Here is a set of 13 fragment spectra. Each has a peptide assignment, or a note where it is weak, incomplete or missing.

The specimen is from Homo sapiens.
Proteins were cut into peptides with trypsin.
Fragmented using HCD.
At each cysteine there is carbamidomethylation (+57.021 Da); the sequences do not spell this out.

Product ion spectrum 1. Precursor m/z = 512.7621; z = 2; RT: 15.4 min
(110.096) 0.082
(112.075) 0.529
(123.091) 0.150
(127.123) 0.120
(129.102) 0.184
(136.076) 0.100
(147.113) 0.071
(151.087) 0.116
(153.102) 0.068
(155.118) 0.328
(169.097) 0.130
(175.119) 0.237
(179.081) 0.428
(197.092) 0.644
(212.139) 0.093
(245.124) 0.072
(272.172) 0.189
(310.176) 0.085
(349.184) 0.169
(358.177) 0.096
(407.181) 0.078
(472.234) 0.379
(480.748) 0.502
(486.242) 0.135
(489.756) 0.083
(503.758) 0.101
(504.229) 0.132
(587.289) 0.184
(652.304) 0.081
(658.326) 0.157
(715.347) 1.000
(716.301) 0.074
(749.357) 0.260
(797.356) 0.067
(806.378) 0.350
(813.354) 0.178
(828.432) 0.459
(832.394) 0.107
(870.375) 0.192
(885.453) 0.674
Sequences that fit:
- (+42.01)-PGIGATHSSR (firm)
Error: -0.1 ppm
Intensity explained: 57%
Bond coverage: 8 of 9
Protein's organism: Homo sapiens
Peak labels:
| m/z | ion |
|---|---|
| 112.075 | a(1) |
| 169.097 | a(2) |
| 175.119 | y(1) |
| 179.081 | b(2)-H2O |
| 197.092 | b(2) |
| 245.124 | y(2)-NH3 |
| 310.176 | b(3) |
| 349.184 | y(3) |
| 358.177 | y(7)^2 |
| 486.242 | y(4) |
| 503.758 | prec-H2O^2 |
| 587.289 | y(5) |
| 658.326 | y(6) |
| 715.347 | y(7) |
| 828.432 | y(8) |
| 832.394 | b(9)-H2O |
| 885.453 | y(9) |

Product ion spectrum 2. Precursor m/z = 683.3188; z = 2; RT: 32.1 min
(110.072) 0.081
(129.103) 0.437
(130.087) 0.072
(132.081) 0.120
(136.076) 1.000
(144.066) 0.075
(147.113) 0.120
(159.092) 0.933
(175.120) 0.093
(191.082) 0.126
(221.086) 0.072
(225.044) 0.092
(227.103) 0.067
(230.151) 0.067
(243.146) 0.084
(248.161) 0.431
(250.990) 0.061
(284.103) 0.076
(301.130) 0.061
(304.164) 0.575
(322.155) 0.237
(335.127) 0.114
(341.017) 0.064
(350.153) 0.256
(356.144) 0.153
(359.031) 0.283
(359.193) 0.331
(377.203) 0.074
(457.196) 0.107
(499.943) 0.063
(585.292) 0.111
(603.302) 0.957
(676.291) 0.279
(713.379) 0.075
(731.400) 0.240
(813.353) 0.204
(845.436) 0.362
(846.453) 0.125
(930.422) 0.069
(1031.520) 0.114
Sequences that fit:
- (+42.01)-EYWNKPEETK (firm)
Error: -1.3 ppm
Intensity explained: 73%
Bond coverage: 7 of 9
Protein's organism: Homo sapiens
Peak labels:
| m/z | ion |
|---|---|
| 129.103 | y(1)-H2O |
| 130.087 | y(1)-NH3 |
| 136.076 | Imm-Y |
| 144.066 | a(1) |
| 147.113 | y(1) |
| 159.092 | Imm-W |
| 227.103 | int(PE) |
| 230.151 | y(2)-H2O |
| 243.146 | int(NK) |
| 248.161 | y(2) |
| 301.130 | int(WN) |
| 322.155 | int(YW-CO) |
| 335.127 | b(2) |
| 350.153 | int(YW) |
| 356.144 | int(PEE) |
| 359.193 | y(3)-H2O |
| 377.203 | y(3) |
| 457.196 | int(PEET) |
| 585.292 | y(5)-H2O |
| 603.302 | y(5) |
| 713.379 | y(6)-H2O |
| 731.400 | y(6) |
| 845.436 | y(7) |
| 1031.520 | y(8) |

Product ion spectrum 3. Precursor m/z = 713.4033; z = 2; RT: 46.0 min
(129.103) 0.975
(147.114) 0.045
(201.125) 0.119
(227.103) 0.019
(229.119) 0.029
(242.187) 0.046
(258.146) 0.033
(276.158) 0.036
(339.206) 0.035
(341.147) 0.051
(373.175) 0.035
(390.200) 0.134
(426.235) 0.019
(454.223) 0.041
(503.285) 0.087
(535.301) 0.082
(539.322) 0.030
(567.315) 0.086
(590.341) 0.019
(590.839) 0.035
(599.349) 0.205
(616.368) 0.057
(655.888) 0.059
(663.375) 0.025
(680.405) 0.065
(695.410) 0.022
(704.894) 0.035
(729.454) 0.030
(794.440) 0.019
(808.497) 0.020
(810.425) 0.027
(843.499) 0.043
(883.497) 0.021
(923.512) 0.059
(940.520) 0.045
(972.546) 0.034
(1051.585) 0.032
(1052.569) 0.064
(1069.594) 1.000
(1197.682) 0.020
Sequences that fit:
- DLKPQ(+0.98)NLLINEK (good)
Error: +3.2 ppm
Intensity explained: 91%
Bond coverage: 11 of 11
Protein's organism: Homo sapiens
Peak labels:
| m/z | ion |
|---|---|
| 129.103 | y(1)-H2O |
| 147.114 | y(1) |
| 201.125 | a(2) |
| 227.103 | int(PQ(+0.98)) |
| 229.119 | b(2) |
| 242.187 | int(LK) |
| 258.146 | y(2)-H2O |
| 276.158 | y(2) |
| 339.206 | b(3)-H2O |
| 341.147 | int(PQ(+0.98)N) |
| 373.175 | y(3)-NH3 |
| 390.200 | y(3) |
| 503.285 | y(4) |
| 535.301 | y(9)^2 |
| 567.315 | b(10)-NH3^2 |
| 590.341 | y(10)-H2O^2 |
| 590.839 | y(10)-NH3^2 |
| 599.349 | y(10)^2 |
| 616.368 | y(5) |
| 655.888 | y(11)^2 |
| 680.405 | int(PQ(+0.98)NLLI) |
| 704.894 | prec-NH3^2 |
| 729.454 | y(6) |
| 843.499 | y(7) |
| 972.546 | y(8) |
| 1051.585 | y(9)-H2O |
| 1052.569 | y(9)-NH3 |
| 1069.594 | y(9) |
| 1197.682 | y(10) |

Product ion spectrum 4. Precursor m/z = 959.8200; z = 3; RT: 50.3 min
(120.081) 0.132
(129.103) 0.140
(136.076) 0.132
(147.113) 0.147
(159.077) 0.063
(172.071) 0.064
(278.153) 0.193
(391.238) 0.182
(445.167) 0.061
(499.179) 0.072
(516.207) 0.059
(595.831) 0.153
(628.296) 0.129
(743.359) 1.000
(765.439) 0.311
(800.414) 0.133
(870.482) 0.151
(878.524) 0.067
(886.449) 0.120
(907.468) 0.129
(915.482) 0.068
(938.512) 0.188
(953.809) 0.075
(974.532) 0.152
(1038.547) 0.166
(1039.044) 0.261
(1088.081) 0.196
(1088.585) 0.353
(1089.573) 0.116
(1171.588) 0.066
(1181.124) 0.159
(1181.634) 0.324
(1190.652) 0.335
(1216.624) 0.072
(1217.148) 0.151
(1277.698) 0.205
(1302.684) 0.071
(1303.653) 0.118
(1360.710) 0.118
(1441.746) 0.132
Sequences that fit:
- ASNGDAWVEAHGKLYSPSQIGAFVLMK at M+1 (good)
Intensity explained: 62%
Bond coverage: 14 of 26
Protein's organism: Homo sapiens
Peak labels:
| m/z | ion |
|---|---|
| 120.081 | Imm-F |
| 129.103 | y(1)-H2O |
| 136.076 | Imm-Y |
| 147.113 | y(1) |
| 159.077 | b(2) |
| 172.071 | int(NG) |
| 278.153 | y(2) |
| 391.238 | y(3) |
| 445.167 | b(5) |
| 499.179 | b(6)-NH3 |
| 516.207 | b(6) |
| 595.831 | y(11)^2 |
| 765.439 | y(7) |
| 878.524 | y(8) |
| 938.512 | y(17)^2 |
| 953.809 | prec-NH3^3 |
| 1038.547 | y(19)^2 |
| 1039.044 | y(19)^2 M+1 |
| 1088.081 | y(20)^2 |
| 1088.585 | y(20)^2 M+1 |
| 1181.124 | y(21)^2 |
| 1181.634 | y(21)^2 M+1 |
| 1190.652 | y(11) |
| 1216.624 | y(22)^2 |
| 1277.698 | y(12) |
| 1302.684 | y(24)^2 |

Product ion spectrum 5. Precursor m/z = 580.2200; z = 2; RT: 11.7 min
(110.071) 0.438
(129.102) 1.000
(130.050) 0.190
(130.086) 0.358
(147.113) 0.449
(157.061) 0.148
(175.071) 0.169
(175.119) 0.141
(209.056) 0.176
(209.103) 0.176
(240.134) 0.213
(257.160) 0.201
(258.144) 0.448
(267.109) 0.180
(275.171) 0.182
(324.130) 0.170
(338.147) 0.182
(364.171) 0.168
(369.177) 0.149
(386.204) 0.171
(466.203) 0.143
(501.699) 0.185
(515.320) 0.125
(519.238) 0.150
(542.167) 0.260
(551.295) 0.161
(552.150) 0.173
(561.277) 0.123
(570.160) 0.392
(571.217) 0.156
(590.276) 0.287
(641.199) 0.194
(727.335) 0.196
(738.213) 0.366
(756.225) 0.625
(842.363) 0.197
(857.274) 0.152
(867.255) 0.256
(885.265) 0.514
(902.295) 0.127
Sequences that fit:
- (+42.01)-DCDHADEQK (firm)
Error: +0.6 ppm
Intensity explained: 80%
Bond coverage: 8 of 8
Protein's organism: Homo sapiens
Peak labels:
| m/z | ion |
|---|---|
| 110.071 | Imm-H |
| 129.102 | y(1)-H2O |
| 130.050 | a(1) |
| 130.086 | y(1)-NH3 |
| 147.113 | y(1) |
| 209.103 | int(HA) |
| 257.160 | y(2)-H2O |
| 258.144 | y(2)-NH3 |
| 275.171 | y(2) |
| 324.130 | int(DHA) |
| 364.171 | y(6)^2 |
| 386.204 | y(3)-H2O |
| 501.699 | y(8)^2 |
| 519.238 | y(4) |
| 542.167 | a(4) |
| 552.150 | b(4)-H2O |
| 570.160 | b(4) |
| 571.217 | prec-H2O^2 |
| 590.276 | y(5) |
| 641.199 | b(5) |
| 727.335 | y(6) |
| 738.213 | b(6)-H2O |
| 756.225 | b(6) |
| 842.363 | y(7) |
| 857.274 | a(7) |
| 867.255 | b(7)-H2O |
| 885.265 | b(7) |

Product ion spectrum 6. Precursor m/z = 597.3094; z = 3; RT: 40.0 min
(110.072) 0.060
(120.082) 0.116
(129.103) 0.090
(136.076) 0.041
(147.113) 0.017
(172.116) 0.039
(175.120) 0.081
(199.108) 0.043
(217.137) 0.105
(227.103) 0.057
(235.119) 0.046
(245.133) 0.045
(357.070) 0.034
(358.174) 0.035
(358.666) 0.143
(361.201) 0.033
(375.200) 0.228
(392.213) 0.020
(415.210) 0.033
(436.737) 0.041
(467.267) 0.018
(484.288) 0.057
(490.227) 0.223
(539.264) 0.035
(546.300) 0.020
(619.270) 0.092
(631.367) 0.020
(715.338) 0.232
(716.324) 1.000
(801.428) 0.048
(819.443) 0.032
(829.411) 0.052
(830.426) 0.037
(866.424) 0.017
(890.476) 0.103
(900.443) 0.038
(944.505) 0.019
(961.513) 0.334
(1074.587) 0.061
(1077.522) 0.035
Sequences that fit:
- KANGIFSTAALPEN(+0.98)AER (firm)
Error: +3.2 ppm
Intensity explained: 76%
Bond coverage: 10 of 16
Protein's organism: Homo sapiens
Peak labels:
| m/z | ion |
|---|---|
| 120.082 | Imm-F |
| 175.120 | y(1) |
| 199.108 | int(PE-CO) |
| 227.103 | int(PE) |
| 358.174 | y(3)-NH3 |
| 358.666 | y(6)^2 |
| 375.200 | y(3) |
| 415.210 | y(7)^2 |
| 436.737 | b(9)-H2O^2 |
| 467.267 | b(5)-NH3 |
| 484.288 | b(5) |
| 490.227 | y(4) |
| 619.270 | y(5) |
| 631.367 | b(6) |
| 716.324 | y(6) |
| 801.428 | b(8)-H2O |
| 819.443 | b(8) |
| 829.411 | y(7) |
| 890.476 | b(9) |
| 900.443 | y(8) |
| 961.513 | b(10) |
| 1074.587 | b(11) |

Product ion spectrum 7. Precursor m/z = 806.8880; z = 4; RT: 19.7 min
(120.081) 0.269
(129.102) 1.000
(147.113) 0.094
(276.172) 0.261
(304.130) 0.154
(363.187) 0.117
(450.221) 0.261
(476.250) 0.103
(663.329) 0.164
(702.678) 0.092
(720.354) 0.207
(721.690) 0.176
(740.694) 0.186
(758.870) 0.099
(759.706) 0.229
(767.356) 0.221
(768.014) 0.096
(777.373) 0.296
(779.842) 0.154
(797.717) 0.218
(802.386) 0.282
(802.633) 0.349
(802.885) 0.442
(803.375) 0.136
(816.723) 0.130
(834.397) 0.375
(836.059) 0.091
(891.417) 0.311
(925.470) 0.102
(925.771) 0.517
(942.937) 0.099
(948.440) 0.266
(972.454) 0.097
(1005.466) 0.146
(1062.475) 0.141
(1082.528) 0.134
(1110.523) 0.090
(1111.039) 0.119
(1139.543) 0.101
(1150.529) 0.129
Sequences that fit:
- SSFKPYSKPGSDKKEPGGGGGGGGGGGGGGGGVSSEK (good)
Error: +3.1 ppm
Intensity explained: 90%
Bond coverage: 15 of 36
Protein's organism: Homo sapiens
Peak labels:
| m/z | ion |
|---|---|
| 120.081 | Imm-F |
| 129.102 | y(1)-H2O |
| 147.113 | y(1) |
| 276.172 | int(FK) |
| 304.130 | b(3)-H2O |
| 363.187 | y(3) |
| 450.221 | y(4) |
| 476.250 | int(KPYS) |
| 663.329 | y(7) |
| 702.678 | b(22)^3 |
| 720.354 | y(8) |
| 721.690 | b(23)^3 |
| 740.694 | b(24)^3 |
| 759.706 | b(25)^3 |
| 767.356 | y(29)^3 |
| 777.373 | y(9) |
| 779.842 | y(22)^2 |
| 797.717 | b(27)^3 |
| 802.386 | prec-H2O^4 |
| 802.633 | prec-NH3^4 |
| 802.885 | prec-NH3^4 M+1 |
| 816.723 | b(28)^3 |
| 834.397 | y(10) |
| 891.417 | y(11) |
| 925.470 | b(8) |
| 925.771 | b(33)^3 |
| 948.440 | y(12) |
| 972.454 | y(25)^2 |
| 1005.466 | y(13) |
| 1062.475 | y(14) |
| 1110.523 | b(24)^2 |
| 1150.529 | y(29)^2 |

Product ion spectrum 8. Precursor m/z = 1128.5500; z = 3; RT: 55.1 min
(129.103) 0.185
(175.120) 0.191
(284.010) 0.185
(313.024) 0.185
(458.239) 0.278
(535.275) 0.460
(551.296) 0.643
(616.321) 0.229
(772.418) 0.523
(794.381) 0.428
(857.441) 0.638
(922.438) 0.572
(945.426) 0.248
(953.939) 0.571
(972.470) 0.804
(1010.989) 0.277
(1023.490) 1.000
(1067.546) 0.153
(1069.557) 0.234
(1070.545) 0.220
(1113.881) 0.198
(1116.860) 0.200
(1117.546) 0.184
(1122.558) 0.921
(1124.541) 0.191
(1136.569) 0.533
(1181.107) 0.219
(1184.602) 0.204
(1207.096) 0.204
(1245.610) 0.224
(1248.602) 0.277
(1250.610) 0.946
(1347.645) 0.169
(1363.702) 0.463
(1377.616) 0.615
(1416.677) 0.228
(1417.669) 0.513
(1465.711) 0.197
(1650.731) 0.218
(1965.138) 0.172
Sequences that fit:
- TRLEELDDFEEGSQ(+0.98)KELLNLTQQDYVNR (fair)
- TRLEELDDFEEGSQKELLNLTQQDYVNR at M+1 (speculative)
The 1 Da shift has two readings: isotope or deamidation.
Protein's organism: Homo sapiens
Peak labels, taking the likeliest candidate:
| m/z | ion |
|---|---|
| 175.120 | y(1) |
| 551.296 | y(4) |
| 794.381 | y(6) |
| 857.441 | b(7) |
| 922.438 | y(7) |
| 945.426 | b(16)-H2O^2 |
| 972.470 | b(8) |
| 1010.989 | b(17)^2 |
| 1023.490 | y(8) |
| 1122.558 | prec-H2O^3 |
| 1124.541 | b(19)^2 |
| 1136.569 | y(9) |
| 1250.610 | y(10) |
| 1363.702 | y(11) |
| 1377.616 | b(11) |
| 1650.731 | b(14) |

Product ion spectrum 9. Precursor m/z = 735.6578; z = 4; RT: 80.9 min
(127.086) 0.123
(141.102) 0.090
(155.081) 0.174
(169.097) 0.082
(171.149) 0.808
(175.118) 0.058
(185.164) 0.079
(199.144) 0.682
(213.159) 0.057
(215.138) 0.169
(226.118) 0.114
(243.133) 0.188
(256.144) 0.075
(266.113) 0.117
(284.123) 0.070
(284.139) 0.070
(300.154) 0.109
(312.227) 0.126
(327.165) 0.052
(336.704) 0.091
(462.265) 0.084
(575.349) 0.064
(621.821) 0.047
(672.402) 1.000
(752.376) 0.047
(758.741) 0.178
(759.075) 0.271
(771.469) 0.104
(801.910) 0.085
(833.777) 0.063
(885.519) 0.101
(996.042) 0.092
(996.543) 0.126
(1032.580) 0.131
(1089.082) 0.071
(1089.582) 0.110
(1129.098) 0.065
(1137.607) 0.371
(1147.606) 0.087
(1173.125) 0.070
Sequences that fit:
- VVLEGPAPWGFRLQGGKDFNVPLSISR (good)
Error: +6.9 ppm
Intensity explained: 96%
Bond coverage: 15 of 26
Protein's organism: Homo sapiens
Peak labels:
| m/z | ion |
|---|---|
| 127.086 | int(GP-CO) |
| 141.102 | int(PA-CO) |
| 155.081 | int(GP) |
| 169.097 | int(PA) |
| 171.149 | a(2) |
| 175.118 | y(1) |
| 185.164 | int(VL-CO) |
| 199.144 | b(2) |
| 213.159 | int(VL) |
| 215.138 | int(LE-CO) |
| 226.118 | int(GPA) |
| 243.133 | int(LE) |
| 256.144 | int(PW-CO) |
| 266.113 | int(EGP-H2O) |
| 284.123 | int(EGP) |
| 284.139 | int(PW) |
| 300.154 | int(LEG) |
| 312.227 | b(3) |
| 336.704 | y(6)^2 |
| 462.265 | y(4) |
| 575.349 | y(5) |
| 672.402 | y(6) |
| 758.741 | y(20)^3 |
| 759.075 | y(20)^3 M+1 |
| 771.469 | y(7) |
| 833.777 | y(23)^3 |
| 885.519 | y(8) |
| 996.042 | y(18)^2 |
| 996.543 | y(18)^2 M+1 |
| 1032.580 | y(9) |
| 1089.082 | y(19)^2 |
| 1089.582 | y(19)^2 M+1 |
| 1129.098 | y(20)-NH3^2 |
| 1137.607 | y(20)^2 |
| 1147.606 | y(10) |
| 1173.125 | y(21)^2 |

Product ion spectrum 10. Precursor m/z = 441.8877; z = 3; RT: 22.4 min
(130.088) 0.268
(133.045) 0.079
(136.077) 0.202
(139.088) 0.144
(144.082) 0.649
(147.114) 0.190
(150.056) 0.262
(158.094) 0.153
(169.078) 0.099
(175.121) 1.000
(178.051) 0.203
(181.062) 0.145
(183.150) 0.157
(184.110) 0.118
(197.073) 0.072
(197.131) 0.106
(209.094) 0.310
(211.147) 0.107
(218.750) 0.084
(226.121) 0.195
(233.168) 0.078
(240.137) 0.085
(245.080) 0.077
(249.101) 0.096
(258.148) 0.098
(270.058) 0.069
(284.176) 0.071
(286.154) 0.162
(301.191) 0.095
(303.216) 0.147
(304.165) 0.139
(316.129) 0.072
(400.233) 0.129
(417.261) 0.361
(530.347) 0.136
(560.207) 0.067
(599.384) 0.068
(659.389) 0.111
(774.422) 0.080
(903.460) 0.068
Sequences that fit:
- (+42.01)-SKYEDEINKR (good)
Error: -4.1 ppm
Intensity explained: 38%
Bond coverage: 8 of 9
Protein's organism: Homo sapiens
Peak labels:
| m/z | ion |
|---|---|
| 136.077 | Imm-Y |
| 158.094 | y(1)-NH3 |
| 175.121 | y(1) |
| 240.137 | b(2)-H2O |
| 258.148 | b(2) |
| 303.216 | y(2) |
| 400.233 | y(3)-NH3 |
| 417.261 | y(3) |
| 530.347 | y(4) |
| 659.389 | y(5) |
| 774.422 | y(6) |
| 903.460 | y(7) |

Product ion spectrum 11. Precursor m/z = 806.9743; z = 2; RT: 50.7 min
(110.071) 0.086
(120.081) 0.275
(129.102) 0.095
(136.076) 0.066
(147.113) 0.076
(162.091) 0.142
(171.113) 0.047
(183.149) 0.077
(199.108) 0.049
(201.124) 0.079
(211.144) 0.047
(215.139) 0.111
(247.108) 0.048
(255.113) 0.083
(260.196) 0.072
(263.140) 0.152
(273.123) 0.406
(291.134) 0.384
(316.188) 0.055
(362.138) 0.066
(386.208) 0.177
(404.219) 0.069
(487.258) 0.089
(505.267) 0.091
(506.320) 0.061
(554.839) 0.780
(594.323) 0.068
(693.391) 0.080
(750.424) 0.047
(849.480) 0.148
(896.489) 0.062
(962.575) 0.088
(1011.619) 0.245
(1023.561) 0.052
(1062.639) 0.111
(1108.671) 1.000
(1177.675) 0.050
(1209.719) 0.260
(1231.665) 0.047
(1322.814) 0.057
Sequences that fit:
- (+42.01)-FTITPPTAQVVGVLK (good)
Error: +6.5 ppm
Intensity explained: 78%
Bond coverage: 6 of 14
Protein's organism: Homo sapiens
Peak labels:
| m/z | ion |
|---|---|
| 120.081 | Imm-F |
| 129.102 | y(1)-H2O |
| 147.113 | y(1) |
| 162.091 | a(1) |
| 171.113 | int(TP-CO) |
| 199.108 | int(TP) |
| 215.139 | int(TI) |
| 260.196 | y(2) |
| 263.140 | a(2) |
| 273.123 | b(2)-H2O |
| 291.134 | b(2) |
| 316.188 | int(TIT) |
| 386.208 | b(3)-H2O |
| 404.219 | b(3) |
| 487.258 | b(4)-H2O |
| 505.267 | b(4) |
| 554.839 | y(11)^2 |
| 594.323 | int(PPTAQV) |
| 1011.619 | y(10) |
| 1108.671 | y(11) |
| 1209.719 | y(12) |
| 1322.814 | y(13) |

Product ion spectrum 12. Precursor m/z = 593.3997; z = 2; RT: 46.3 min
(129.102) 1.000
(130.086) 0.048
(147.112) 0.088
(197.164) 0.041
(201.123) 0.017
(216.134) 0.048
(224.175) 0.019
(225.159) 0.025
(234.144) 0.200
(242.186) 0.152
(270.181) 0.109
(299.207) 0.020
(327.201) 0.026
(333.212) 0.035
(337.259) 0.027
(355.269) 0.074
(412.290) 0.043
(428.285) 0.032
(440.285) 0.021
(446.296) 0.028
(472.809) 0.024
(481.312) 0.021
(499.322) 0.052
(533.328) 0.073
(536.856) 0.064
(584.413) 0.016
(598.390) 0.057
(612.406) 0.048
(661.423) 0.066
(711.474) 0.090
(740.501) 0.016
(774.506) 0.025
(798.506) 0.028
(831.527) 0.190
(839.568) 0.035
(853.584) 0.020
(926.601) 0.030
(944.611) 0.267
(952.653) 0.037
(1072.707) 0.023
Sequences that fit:
- IKLGLKSLVSK (fair)
- IKLGIKSLVSK (speculative)
These differ only by I and L, which have the same mass.
Peak labels, taking the likeliest candidate:
| m/z | ion |
|---|---|
| 129.102 | y(1)-H2O |
| 130.086 | y(1)-NH3 |
| 147.112 | y(1) |
| 201.123 | int(SL) |
| 216.134 | y(2)-H2O |
| 224.175 | b(2)-H2O |
| 225.159 | b(2)-NH3 |
| 234.144 | y(2) |
| 242.186 | b(2) |
| 299.207 | int(KLG) |
| 333.212 | y(3) |
| 337.259 | b(3)-H2O |
| 355.269 | b(3) |
| 412.290 | b(4) |
| 428.285 | y(4)-H2O |
| 446.296 | y(4) |
| 472.809 | y(9)^2 |
| 533.328 | y(5) |
| 536.856 | y(10)^2 |
| 661.423 | y(6) |
| 740.501 | b(7) |
| 774.506 | y(7) |
| 831.527 | y(8) |
| 853.584 | b(8) |
| 926.601 | y(9)-H2O |
| 944.611 | y(9) |
| 952.653 | b(9) |
| 1072.707 | y(10) |

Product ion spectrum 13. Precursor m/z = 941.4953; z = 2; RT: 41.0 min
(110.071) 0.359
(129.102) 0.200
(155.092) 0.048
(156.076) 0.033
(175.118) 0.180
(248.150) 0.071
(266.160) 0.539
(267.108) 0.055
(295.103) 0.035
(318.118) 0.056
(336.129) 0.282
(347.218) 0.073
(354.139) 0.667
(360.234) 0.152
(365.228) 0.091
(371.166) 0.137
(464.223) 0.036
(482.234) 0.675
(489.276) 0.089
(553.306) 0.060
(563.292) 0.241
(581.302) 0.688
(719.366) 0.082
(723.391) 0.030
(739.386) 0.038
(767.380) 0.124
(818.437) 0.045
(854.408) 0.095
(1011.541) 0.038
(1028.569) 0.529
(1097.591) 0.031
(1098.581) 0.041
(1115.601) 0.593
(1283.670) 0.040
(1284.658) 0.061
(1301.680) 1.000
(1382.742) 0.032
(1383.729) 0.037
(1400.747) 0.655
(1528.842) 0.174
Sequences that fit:
- SEHKVWSPLVTEEGKR (firm)
Error: +0.8 ppm
Intensity explained: 92%
Bond coverage: 10 of 15
Protein's organism: Homo sapiens
Peak labels:
| m/z | ion |
|---|---|
| 110.071 | Imm-H |
| 175.118 | y(1) |
| 266.160 | int(HK) |
| 267.108 | int(EH) |
| 336.129 | b(3)-H2O |
| 354.139 | b(3) |
| 360.234 | y(3) |
| 365.228 | int(HKV) |
| 464.223 | b(4)-H2O |
| 482.234 | b(4) |
| 489.276 | y(4) |
| 553.306 | a(5) |
| 563.292 | b(5)-H2O |
| 581.302 | b(5) |
| 719.366 | y(6) |
| 739.386 | a(6) |
| 767.380 | b(6) |
| 818.437 | y(7) |
| 854.408 | b(7) |
| 1011.541 | y(9)-NH3 |
| 1028.569 | y(9) |
| 1097.591 | y(10)-H2O |
| 1098.581 | y(10)-NH3 |
| 1115.601 | y(10) |
| 1283.670 | y(11)-H2O |
| 1284.658 | y(11)-NH3 |
| 1301.680 | y(11) |
| 1382.742 | y(12)-H2O |
| 1383.729 | y(12)-NH3 |
| 1400.747 | y(12) |
| 1528.842 | y(13) |